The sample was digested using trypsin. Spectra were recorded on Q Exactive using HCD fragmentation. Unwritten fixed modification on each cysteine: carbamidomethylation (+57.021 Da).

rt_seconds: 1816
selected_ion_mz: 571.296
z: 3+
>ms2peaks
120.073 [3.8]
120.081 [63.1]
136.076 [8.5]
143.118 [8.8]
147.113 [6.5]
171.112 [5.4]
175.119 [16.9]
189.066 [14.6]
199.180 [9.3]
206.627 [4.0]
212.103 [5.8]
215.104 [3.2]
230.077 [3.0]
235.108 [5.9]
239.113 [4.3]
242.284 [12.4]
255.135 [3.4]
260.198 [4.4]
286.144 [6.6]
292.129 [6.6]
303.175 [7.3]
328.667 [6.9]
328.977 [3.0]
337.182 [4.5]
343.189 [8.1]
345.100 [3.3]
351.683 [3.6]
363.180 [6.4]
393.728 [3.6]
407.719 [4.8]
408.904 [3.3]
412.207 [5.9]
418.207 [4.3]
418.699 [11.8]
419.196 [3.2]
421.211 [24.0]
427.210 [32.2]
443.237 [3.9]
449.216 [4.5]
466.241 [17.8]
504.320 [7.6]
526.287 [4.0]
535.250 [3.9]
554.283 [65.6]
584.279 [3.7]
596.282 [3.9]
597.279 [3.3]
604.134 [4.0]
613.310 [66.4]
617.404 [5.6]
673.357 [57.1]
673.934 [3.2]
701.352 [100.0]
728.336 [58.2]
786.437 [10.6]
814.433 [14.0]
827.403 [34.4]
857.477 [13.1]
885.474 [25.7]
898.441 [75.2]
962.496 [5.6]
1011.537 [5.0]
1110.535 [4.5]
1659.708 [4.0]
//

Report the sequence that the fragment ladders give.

The precursor, m/z 571.296 with charge state 3+, has neutral mass 1710.866 Da.

y ladder from the C-terminus, baseline water + proton = 19.018:
y1 175.119: +156.101 = R
y2 303.175: +128.056 = Q
y3 466.241: +163.066 = Y
y4 613.310: +147.069 = F
y5 728.336: +115.026 = D
y6 827.403: +99.067 = V
y7 898.441: +71.038 = A
y8 1011.537: +113.096 = L/I
The last y ion falls 700.34 short of MH+, which corresponds to an open gap

b ions: N-terminus first, starting mass one proton (1.007):
b2 343.189: +342.182 = possibly R + W
b4 554.283: +211.094 = possibly N + P
b5 701.352: +147.069 = F
b6 814.433: +113.081 = L/I
b7 885.474: +71.041 = A

Putting the steps together: [gap 342.182][gap 211.094]FLAVDFYQR. This is not a full sequence. Any L could be I.

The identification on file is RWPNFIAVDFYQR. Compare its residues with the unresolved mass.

342.182 Da is RW, whose residues add up to 342.180.
211.094 Da is PN, whose residues add up to 211.096.
Its calculated mass is 1710.863 Da, and the precursor gives 1710.866.

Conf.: 99%
Assigned peaks: 175.119: y1, 303.175: y2, 466.241: y3, 613.310: y4, 728.336: y5, 827.403: y6, 898.441: y7, 1011.537: y8, 343.189: b2, 554.283: b4, 701.352: b5, 814.433: b6, 407.719: b6++, 885.474: b7, 443.237: b7++, 449.216: y3-NH3, 596.282: y4-NH3, 526.287: a4, 673.357: a5, 786.437: a6, 857.477: a7, 143.118: int(AV-CO), 171.112: int(AV), 212.103: int(PN), 215.104: int(VD), 292.129: int(YQ), 120.081: imm F, 136.076: imm Y